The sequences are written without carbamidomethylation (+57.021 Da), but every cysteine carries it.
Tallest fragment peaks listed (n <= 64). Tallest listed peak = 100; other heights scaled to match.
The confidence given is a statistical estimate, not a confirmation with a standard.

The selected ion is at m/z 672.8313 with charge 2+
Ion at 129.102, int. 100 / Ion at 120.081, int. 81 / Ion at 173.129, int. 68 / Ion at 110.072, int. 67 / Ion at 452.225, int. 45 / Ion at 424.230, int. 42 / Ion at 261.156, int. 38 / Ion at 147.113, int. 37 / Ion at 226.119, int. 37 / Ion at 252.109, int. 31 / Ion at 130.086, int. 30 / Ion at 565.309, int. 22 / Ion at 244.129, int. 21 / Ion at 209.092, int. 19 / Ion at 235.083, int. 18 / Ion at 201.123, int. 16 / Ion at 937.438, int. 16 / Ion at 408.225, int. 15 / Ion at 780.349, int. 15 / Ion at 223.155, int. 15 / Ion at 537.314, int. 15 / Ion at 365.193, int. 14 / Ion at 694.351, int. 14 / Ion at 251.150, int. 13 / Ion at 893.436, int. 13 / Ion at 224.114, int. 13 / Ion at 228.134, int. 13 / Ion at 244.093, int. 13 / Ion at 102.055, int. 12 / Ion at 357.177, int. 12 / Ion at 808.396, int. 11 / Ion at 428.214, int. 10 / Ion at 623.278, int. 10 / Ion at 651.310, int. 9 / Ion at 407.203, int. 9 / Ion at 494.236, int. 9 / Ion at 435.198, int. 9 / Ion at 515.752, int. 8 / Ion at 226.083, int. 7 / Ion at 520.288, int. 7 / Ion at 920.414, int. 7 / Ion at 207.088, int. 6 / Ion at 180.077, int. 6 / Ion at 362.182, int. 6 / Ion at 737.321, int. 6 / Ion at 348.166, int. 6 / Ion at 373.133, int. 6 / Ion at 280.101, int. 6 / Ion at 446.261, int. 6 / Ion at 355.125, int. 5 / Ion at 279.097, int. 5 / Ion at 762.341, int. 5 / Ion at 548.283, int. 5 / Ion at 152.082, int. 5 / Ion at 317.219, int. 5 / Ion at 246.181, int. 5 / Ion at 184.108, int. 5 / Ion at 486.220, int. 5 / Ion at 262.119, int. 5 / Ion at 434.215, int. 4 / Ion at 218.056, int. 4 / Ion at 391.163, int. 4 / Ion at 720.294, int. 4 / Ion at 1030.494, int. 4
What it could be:
1) SLNHIENEFNK 99%
PTMs: none
Explained intensity: 83%
Cleavages seen: 9 of 10
Source protein: Coproheme decarboxylase (chdC, Q99W24)
Location: 81-91
Protein's organism: Staphylococcus aureus
Peak assignments: 102.06 [imm. E], 110.07 [imm. H], 120.08 [imm. F], 129.10 [y1-H2O], 130.09 [y1-NH3], 147.11 [y1], 173.13 [a2], 201.12 [b2], 223.16 [int HI-CO], 224.11 [int NH-CO], 226.08 [int EN-H2O], 228.13 [int LN], 244.09 [int EN], 244.13 [y2-NH3], 251.15 [int HI], 252.11 [int NH], 261.16 [y2], 262.12 [int FN], 355.13 [int ENE-H2O], 357.18 [int IEN], 365.19 [int LNH], 373.13 [int ENE], 391.16 [int NEF], 408.23 [y3], 424.23 [a4], 434.22 [b4-H2O], 435.20 [b4-NH3], 452.23 [b4], 486.22 [int IENE], 494.24 [int NHIE], 515.75 [y8^2], 537.31 [a5], 548.28 [b5-NH3], 565.31 [b5], 651.31 [y5], 694.35 [b6], 762.34 [y6-H2O], 780.35 [y6], 808.40 [b7], 893.44 [y7], 920.41 [b8-NH3], 937.44 [b8], 1030.49 [y8]

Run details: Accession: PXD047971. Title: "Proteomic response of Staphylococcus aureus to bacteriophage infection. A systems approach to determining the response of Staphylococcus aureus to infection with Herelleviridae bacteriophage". Derived from Staphylococcus aureus. For digestion, trypsin was used. The mass spectrometer was Q Exactive HF.